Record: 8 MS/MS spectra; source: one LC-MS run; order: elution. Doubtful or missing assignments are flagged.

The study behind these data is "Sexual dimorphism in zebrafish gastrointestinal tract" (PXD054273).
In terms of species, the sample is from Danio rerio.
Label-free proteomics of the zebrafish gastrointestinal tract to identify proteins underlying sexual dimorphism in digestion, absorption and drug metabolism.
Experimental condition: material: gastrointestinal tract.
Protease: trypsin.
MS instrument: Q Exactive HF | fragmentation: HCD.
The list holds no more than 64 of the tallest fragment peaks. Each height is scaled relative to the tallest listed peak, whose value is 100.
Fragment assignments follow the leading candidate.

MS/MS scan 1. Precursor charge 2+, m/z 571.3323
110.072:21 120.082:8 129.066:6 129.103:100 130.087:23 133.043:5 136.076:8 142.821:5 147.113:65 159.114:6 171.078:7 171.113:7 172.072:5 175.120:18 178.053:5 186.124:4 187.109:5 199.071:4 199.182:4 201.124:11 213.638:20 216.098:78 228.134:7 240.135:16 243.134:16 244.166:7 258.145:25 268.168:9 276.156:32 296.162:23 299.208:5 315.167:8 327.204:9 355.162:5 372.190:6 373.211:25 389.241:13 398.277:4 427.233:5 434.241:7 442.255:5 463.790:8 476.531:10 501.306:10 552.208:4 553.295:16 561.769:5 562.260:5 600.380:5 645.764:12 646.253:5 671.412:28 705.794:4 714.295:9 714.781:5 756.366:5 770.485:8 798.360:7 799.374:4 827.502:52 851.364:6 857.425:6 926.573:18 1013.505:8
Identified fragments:
147.113 y1
276.156 y2
373.211 y3
501.306 y4
600.380 y5
671.412 y6
770.485 y7
827.502 y8
926.573 y9
463.790 y9²⁺
216.098 b2
315.167 b3
372.190 b4
129.103 y1-H2O
130.087 y1-NH3
258.145 y2-H2O
327.204 y6-H2O²⁺
199.071 b2-NH3
355.162 b4-NH3
171.113 internal-VA
228.134 internal-GVA
299.208 internal-AVK
398.277 internal-VAVK
Best candidate: TNVGVAVKPEK
Confidence: 99%
Alternative assignments: n/a
Formula: C50H88N14O16

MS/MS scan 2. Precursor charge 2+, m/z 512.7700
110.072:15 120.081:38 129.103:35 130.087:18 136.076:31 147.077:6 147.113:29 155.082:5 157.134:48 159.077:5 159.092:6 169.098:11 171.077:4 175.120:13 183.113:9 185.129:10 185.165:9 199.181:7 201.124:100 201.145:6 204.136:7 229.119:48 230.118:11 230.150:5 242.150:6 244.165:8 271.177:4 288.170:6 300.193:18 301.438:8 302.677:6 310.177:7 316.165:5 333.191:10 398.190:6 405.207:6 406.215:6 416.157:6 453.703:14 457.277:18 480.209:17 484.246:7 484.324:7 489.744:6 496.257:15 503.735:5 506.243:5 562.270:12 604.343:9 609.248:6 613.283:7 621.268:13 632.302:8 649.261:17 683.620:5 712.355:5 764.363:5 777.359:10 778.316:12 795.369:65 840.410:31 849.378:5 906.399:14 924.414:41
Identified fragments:
147.113 y1
310.177 y2
484.246 y4
613.283 y5
712.355 y6
840.410 y8
185.129 b2
242.150 b3
129.103 y1-H2O
130.087 y1-NH3
157.134 a2
136.076 imm(Y)
Best candidate: AIGAVESSYK
Confidence: 99%
Alternative assignments: n/a
Formula: C45H73N11O16

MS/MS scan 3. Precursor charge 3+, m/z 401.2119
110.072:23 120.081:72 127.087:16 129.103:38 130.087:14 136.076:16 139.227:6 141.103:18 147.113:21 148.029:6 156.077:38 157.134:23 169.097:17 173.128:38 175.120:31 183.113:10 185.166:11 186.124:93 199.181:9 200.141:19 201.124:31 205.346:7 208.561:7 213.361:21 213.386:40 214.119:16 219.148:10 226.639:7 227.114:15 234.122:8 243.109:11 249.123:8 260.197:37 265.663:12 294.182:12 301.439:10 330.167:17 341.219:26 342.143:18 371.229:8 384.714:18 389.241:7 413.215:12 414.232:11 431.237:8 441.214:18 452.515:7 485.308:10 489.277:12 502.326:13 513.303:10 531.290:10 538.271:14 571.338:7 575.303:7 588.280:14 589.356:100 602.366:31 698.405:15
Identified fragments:
156.077 y1
227.114 y2
342.143 y3
441.214 y4
588.280 y5
414.232 b4
513.303 b5
485.308 a5
110.072 imm(H)
120.081 imm(F)
Best candidate: KVGEVTFVDAH
Confidence: 98%
Alternative assignments: n/a
Formula: C54H84N14O17

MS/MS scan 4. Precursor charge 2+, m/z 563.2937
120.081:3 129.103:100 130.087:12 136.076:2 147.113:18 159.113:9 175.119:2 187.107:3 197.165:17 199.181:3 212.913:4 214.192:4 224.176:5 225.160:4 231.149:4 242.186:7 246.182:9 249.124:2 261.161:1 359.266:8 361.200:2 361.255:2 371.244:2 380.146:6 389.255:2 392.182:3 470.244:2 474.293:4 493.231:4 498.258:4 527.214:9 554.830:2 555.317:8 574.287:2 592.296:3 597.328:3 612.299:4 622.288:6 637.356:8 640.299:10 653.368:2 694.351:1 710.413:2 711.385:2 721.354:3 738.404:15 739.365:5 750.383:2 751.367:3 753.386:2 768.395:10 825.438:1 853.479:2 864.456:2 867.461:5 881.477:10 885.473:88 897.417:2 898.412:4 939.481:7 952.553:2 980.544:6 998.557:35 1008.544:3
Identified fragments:
175.119 y1
361.200 y2
498.258 y3
597.328 y4
710.413 y5
825.438 y6
939.481 y7
470.244 y7²⁺
187.107 b2
159.113 a2
Best candidate: SVNDLVHWR
Confidence: 90%
Alternative assignments: n/a
Formula: C50H76N16O14

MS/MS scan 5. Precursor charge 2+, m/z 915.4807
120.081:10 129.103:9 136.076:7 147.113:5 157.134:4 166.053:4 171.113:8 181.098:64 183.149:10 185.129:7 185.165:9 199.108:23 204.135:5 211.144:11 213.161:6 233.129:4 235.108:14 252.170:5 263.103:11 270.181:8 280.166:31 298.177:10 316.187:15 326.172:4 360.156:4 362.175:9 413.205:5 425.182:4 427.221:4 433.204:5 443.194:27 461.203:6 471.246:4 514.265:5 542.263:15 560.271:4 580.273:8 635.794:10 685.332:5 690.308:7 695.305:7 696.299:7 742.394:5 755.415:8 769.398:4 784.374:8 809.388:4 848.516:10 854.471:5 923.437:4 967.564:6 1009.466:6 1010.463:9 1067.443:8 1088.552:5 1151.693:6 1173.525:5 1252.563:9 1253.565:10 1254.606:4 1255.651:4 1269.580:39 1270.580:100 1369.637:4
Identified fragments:
316.187 y3
742.394 y7
809.388 y14²⁺
213.161 b2
471.246 b4
1088.552 b9
298.177 y3-H2O
185.165 a2
120.081 imm(F)
Best candidate: LVEEIDKNFPLDTPIS
Confidence: 25%
Alternative assignments: n/a

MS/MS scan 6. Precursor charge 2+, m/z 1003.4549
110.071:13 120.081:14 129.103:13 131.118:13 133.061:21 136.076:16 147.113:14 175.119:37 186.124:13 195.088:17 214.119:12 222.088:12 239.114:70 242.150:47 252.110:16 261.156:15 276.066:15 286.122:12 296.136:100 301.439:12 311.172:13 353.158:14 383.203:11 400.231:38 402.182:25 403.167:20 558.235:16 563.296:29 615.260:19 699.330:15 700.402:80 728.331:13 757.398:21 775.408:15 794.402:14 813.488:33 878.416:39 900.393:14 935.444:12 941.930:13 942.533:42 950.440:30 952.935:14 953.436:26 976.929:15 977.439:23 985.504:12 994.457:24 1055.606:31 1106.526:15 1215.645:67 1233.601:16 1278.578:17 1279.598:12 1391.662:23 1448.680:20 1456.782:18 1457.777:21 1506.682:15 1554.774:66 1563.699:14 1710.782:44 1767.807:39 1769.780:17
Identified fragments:
175.119 y1
400.231 y4
563.296 y5
878.416 y7
1106.526 y9
1278.578 y10
1391.662 y11
1448.680 y12
1563.699 y13
1710.782 y14
1767.807 y15
952.935 y16²⁺
239.114 b2
296.136 b3
558.235 b5
615.260 b6
728.331 b7
900.393 b8
383.203 y4-NH3
994.457 p-H2O²⁺
195.088 internal-HG
110.071 imm(H)
120.081 imm(F)
136.076 imm(Y)
953.436 y16²⁺ M+1
Best candidate: THGFDGLD(cam)LDWEYPGAR
Confidence: 75%
Alternative assignments: n/a

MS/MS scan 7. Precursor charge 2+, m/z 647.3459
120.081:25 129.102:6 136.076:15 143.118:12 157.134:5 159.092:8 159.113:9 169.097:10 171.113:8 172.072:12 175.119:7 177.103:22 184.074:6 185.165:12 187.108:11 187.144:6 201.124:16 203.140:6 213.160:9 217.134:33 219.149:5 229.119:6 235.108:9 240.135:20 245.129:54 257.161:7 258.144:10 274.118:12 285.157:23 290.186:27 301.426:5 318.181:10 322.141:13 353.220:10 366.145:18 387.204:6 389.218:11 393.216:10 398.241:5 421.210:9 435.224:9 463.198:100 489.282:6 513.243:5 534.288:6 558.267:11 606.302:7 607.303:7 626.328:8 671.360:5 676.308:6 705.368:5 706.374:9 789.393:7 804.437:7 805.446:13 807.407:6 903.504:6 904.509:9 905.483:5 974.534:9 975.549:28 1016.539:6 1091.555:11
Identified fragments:
203.140 y2
187.108 b2
258.144 b3
421.210 b4
534.288 b5
807.407 b7
1091.555 b10
169.097 b2-H2O
240.135 b3-H2O
789.393 b7-H2O
159.113 a2
393.216 a4
136.076 imm(Y)
159.092 imm(W)
Best candidate: VSAYISWINGIA
Confidence: 85%
Alternative assignments: n/a
Formula: C61H92N14O17

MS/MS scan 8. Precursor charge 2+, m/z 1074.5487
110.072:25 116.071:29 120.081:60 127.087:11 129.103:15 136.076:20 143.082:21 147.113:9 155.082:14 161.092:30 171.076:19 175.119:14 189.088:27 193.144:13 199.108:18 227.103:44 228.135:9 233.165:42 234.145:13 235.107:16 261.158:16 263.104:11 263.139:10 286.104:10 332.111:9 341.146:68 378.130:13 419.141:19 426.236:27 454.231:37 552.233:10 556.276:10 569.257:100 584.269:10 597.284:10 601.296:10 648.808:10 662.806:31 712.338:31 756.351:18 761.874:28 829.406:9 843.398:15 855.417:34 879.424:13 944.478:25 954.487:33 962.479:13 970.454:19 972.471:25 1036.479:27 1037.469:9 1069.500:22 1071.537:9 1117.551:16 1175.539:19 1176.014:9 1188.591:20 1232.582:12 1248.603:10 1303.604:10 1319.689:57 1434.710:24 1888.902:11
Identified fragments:
962.479 y8
1319.689 y11
1434.710 y12
944.478 y16²⁺
261.158 b2
601.296 b5
829.406 b7
584.269 b5-NH3
233.165 a2
341.146 internal-PEN
454.231 internal-LPEN
569.257 internal-PENID
756.351 internal-PFLC(cam)TH
110.072 imm(H)
120.081 imm(F)
136.076 imm(Y)
Best candidate: FLPENIDPFLC(cam)THVVYAL
Confidence: 80%
Alternative assignments: n/a